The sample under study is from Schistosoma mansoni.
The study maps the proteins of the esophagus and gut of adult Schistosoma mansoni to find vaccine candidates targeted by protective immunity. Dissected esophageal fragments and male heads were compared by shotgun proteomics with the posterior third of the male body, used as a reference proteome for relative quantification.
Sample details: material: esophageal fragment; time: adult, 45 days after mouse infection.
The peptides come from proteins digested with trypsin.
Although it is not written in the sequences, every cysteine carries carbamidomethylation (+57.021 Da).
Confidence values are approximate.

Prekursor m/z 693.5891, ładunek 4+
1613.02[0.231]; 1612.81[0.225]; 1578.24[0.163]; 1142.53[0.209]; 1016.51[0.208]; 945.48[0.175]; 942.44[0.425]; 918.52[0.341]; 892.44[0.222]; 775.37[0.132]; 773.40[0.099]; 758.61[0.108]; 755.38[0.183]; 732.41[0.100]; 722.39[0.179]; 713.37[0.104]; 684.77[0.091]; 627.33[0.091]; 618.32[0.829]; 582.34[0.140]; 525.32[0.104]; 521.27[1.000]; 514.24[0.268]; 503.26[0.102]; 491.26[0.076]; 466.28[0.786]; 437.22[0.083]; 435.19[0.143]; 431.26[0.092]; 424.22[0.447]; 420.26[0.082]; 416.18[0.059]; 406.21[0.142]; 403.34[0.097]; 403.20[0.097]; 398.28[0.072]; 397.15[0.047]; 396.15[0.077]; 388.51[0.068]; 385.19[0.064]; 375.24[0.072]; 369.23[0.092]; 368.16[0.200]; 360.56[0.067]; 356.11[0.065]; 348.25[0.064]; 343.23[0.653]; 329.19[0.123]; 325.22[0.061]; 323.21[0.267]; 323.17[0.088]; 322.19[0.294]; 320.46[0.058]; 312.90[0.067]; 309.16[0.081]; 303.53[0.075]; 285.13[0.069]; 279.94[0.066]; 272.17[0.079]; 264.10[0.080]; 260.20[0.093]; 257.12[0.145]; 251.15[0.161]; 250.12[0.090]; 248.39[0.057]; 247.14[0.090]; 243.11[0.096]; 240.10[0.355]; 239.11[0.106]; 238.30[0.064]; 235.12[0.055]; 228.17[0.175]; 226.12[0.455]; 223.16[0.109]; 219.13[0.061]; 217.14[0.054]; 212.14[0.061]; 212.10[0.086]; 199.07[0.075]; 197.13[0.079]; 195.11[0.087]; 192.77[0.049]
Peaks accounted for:
m/z 264.10: y(2)
m/z 514.24: y(4)
m/z 627.33: y(5)
m/z 755.38: y(6)
m/z 892.44: y(7)
m/z 199.07: b(2)-18
m/z 424.22: b(4)-18
m/z 521.27: b(5)-18
m/z 618.32: b(6)-18
m/z 323.17: internal-PPQ
m/z 323.21: internal-KPP
m/z 420.26: internal-KPPP
Sequence: ESKPPPPQQQQQQQSYHQIHLMN
P(correct): 0.90
Precursor mass error: +1.0 ppm | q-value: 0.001 | Stretches of unproven order: E1-Y16, H20-L21, M22-N23